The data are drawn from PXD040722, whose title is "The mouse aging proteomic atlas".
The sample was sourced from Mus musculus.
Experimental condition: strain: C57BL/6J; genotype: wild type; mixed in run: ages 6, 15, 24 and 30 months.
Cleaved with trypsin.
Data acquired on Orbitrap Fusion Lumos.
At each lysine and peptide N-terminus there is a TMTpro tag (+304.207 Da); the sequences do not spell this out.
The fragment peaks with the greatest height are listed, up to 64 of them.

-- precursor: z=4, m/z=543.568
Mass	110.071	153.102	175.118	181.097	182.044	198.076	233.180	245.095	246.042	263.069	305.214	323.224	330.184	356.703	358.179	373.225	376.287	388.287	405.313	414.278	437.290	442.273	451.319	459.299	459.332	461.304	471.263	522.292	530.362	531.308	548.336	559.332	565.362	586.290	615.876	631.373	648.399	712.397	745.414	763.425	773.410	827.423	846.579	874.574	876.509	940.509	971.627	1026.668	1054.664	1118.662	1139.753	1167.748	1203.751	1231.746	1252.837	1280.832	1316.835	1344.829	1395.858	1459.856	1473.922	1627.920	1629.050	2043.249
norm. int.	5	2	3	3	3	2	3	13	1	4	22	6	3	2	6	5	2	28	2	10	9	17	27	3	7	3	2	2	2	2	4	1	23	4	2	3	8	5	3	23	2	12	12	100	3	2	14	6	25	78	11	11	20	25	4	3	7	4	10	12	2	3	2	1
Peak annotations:
imm H: 110.071
PM(ox) internal: 245.095
DM(ox) internal: 263.069
cleaved tag: 305.214
y3^2: 356.703
PM(ox)L internal: 358.179
a1: 414.278
b1: 442.273
y1: 451.319
PM(ox)LI internal: 471.263
KP internal: 530.362
y2-NH3: 548.336
y2: 565.362
PM(ox)LID internal: 586.290
y3-CH4SO: 648.399
y3: 712.397
y4-CH4SO: 763.425
y4: 827.423
a2: 846.579
b2: 874.574
y5-CH4SO: 876.509
y5: 940.509
b3: 971.627
b4-CH4SO: 1054.664
b4: 1118.662
b5-CH4SO: 1167.748
a5: 1203.751
b5: 1231.746
b6-CH4SO: 1280.832
a6: 1316.835
b6: 1344.829
b7-CH4SO: 1395.858
b7: 1459.856
Potential peptides:
#1 HKPM(ox)LIDM(ox)NK: 0.99
Modifications: oxidation on M4 and oxidation on M8
Monoisotopic mass: 2170.2424 Da
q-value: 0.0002
Species: Mus musculus
Order taken from the database: none